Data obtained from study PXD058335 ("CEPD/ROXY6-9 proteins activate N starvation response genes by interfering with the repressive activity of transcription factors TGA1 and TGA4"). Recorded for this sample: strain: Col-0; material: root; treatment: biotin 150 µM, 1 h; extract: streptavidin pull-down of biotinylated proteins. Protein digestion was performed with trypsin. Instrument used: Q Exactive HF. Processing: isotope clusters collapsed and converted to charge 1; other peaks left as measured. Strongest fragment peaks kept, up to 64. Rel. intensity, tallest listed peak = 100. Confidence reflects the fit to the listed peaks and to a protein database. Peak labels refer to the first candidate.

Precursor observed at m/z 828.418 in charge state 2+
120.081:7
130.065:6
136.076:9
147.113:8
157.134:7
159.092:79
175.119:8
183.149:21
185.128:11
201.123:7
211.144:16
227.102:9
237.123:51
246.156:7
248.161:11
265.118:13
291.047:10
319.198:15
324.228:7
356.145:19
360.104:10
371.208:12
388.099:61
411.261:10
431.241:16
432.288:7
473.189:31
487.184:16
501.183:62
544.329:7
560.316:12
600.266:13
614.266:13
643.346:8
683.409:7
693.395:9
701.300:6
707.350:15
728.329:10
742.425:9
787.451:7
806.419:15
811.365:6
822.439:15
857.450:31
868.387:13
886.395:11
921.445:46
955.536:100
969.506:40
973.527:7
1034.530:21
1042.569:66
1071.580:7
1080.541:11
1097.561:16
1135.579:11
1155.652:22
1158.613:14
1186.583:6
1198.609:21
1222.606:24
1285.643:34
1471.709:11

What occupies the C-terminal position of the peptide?
That is lysine (K).

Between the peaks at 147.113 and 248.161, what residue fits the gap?
Gap 101.048: threonine (T), residue mass 101.048.

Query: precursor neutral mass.
Using (m/z − 1.00728) × 2, the mass is 1654.821 Da.

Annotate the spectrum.
147.113 is y1+, 248.161 is y2+, 319.198 is y3+, 693.395 is y6+, 822.439 is y7+, 969.506 is y8+, 1097.561 is y9+, 1198.609 is y10+, 1285.643 is y11+, 185.128 is b2+, 371.208 is b3+, 1080.541 is y9-NH3+, 157.134 is a2+, 120.081 is immonium F, 159.092 is immonium W

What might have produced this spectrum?
- LAWSTQFENFLATK [strong, 90%]

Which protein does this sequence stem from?
2-oxoglutarate dehydrogenase, mitochondrial (At3g55410, F4IWV2), residues 243 to 256; it is shared, with other genes numbering 2.